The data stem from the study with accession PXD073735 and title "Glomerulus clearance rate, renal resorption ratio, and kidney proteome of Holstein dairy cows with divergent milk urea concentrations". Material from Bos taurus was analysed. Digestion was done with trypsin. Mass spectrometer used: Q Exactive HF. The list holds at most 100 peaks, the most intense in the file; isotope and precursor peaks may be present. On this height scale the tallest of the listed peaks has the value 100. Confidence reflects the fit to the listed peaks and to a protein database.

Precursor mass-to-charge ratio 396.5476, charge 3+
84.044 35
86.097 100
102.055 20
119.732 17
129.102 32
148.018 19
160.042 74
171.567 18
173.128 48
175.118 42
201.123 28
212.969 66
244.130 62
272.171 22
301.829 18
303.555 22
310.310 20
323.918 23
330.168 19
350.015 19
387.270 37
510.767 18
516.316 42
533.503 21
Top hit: SLEDQVEVLR [confident, 98%]
Chemical formula: C50H86N14O19 | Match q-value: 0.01 | Organism: Bos taurus | Precursor neutral mass: 1186.621 Da
Fragment assignments: 84.04 [Imm-E-H2O], 86.10 [Imm-L/I], 102.06 [Imm-E], 173.13 [a2], 175.12 [y1], 201.12 [b2], 330.17 [b3], 387.27 [y3], 516.32 [y4]